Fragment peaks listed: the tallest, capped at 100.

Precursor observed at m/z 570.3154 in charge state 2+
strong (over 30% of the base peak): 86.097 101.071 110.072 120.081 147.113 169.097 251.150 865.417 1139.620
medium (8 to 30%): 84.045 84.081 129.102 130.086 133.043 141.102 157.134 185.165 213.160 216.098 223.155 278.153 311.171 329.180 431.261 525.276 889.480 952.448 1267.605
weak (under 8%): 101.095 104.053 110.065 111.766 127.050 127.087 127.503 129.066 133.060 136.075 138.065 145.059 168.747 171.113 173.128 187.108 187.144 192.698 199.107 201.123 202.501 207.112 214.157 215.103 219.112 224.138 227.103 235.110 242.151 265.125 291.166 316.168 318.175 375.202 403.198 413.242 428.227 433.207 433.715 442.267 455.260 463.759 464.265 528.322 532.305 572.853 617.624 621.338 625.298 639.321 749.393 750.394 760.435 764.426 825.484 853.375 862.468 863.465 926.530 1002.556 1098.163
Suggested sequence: HLELQQIMK (0.99)
Modified residues: none | Monoisotopic mass: 1138.6169 Da | Error: -0.5 ppm | Intensity explained: 50% | Backbone bonds with an ion: 7 of 8 | Organism: Nematostella vectensis | Measured neutral mass: 1138.616 Da | Residues the ladder does not order: L4-Q5
Peak assignments:
ion	m/z
E-H2O immonium	84.045
K-NH3 immonium	84.081
L/I immonium	86.097
Q immonium	101.071
M immonium	104.053
H immonium	110.072
y1-H2O	129.102
y1-NH3	130.086
y1	147.113
a2	223.155
b2	251.150
y2	278.153
b5²⁺	311.171
b6²⁺	375.202
b5	621.338
b6	749.393
y6	760.435
y7	889.480
y8	1002.556
precursor	1139.620

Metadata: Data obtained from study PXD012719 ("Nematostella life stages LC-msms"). The sample originates from Nematostella vectensis. Peptides were produced with trypsin as the protease. Instrument: Q Exactive. Processing: isotope clusters collapsed and converted to charge 1; other peaks left as measured.